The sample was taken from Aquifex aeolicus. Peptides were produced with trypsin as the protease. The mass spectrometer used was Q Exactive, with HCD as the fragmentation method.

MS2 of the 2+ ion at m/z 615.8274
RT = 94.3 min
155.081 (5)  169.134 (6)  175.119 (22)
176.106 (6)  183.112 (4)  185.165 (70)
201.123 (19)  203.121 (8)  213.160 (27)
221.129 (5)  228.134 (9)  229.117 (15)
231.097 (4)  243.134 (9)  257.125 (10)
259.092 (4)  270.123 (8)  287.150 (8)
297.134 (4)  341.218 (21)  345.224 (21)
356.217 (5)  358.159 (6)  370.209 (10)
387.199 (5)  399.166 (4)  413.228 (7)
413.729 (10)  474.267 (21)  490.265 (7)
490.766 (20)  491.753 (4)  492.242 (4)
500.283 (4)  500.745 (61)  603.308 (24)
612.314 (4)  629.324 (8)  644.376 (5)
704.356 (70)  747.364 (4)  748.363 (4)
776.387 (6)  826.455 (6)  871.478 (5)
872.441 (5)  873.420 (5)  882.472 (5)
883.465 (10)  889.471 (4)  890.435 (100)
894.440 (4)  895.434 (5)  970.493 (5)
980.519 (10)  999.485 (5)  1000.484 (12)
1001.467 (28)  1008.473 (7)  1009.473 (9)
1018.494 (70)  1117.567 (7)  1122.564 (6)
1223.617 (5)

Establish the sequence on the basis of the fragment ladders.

The precursor m/z of 615.8274 at charge 2+ translates to a neutral mass of 1229.640 Da.

y series (read from the C-terminus; start 19.018, water plus a proton):
y1 175.119: +156.101 = R
y3 345.224: +170.105 = a gap, perhaps A + V, or G + L/I
y4 474.267: +129.043 = E
y5 603.308: +129.041 = E
y6 704.356: +101.048 = T
y7 890.435: +186.079 = W
y8 1018.494: +128.059 = Q
y9 1117.567: +99.073 = V
From the end of the y ladder to the whole peptide (MH+): 113.08 = L/I

b ladder as read from the N-terminus, with a proton (1.007) as the base:
b2 213.160: +212.153 = a gap, perhaps L/I + V
b3 341.218: +128.058 = Q

Partial sequence: LVQWTEE[170.105 Da]R. Any L could be I.

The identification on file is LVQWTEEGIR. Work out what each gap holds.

170.105: GI, 170.106 by calculation
Total: 1229.640 Da calculated, 1229.640 Da from the precursor.

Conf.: very strong, 99%
Labelled peaks: [(175.119, "y1"), (345.224, "y3"), (474.267, "y4"), (603.308, "y5"), (704.356, "y6"), (890.435, "y7"), (1018.494, "y8"), (1117.567, "y9"), (213.160, "b2"), (341.218, "b3"), (1000.484, "y8-H2O"), (1001.467, "y8-NH3"), (500.745, "y8-H2O²⁺"), (185.165, "a2"), (228.134, "internal-VQ"), (231.097, "internal-TE"), (259.092, "internal-EE")]